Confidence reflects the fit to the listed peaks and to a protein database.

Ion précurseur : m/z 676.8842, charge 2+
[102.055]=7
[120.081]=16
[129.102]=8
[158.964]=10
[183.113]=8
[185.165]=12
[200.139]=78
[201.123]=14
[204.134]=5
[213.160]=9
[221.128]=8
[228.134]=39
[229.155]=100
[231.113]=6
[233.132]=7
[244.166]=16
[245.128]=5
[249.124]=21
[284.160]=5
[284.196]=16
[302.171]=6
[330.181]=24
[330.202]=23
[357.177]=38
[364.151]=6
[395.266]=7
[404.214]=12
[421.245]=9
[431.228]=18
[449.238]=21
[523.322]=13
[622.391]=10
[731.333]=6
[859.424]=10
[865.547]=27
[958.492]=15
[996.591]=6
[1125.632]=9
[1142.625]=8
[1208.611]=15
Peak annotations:
imm E: 102.06
y1-H2O+: 129.10
a2+: 200.14
b2+: 228.13
y2+: 244.17
b3+: 357.18
internal PAII: 395.27
internal PAIIAG: 523.32
y9+: 865.55
y10+: 996.59
y11+: 1125.63
Proposed peptides:
1. NIEMPAIIAGVPK, probability 0.90
Mods: none | Formula: C61H105N15O17S | Calculated monoisotopic mass: 1351.7534 Da | Intensity explained: 37% | Bond coverage: 4 of 12 | Protein's organism: Candidatus Nitrosocaldus | Measured neutral mass: 1351.754 Da | Residues the ladder does not order: N1-I2, P5-V11, P12-K13

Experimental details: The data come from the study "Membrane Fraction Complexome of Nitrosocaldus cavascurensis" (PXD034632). This one is from Candidatus Nitrosocaldus cavascurensis. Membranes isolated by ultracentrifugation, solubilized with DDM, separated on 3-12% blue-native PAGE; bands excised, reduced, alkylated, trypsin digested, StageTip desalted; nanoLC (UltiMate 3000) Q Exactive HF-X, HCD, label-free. Recorded for this sample: material: cell membrane fraction; medium: freshwater medium with 1 mM ammonium chloride and 1 mM pyruvate; setting: bioreactor batch culture at 68 °C, pH 7.0; extract: n-dodecyl-beta-D-maltoside solubilized membrane proteins, blue-native PAGE gel bands. The digesting enzyme was trypsin. Processing: isotope clusters collapsed and converted to charge 1; other peaks left as measured.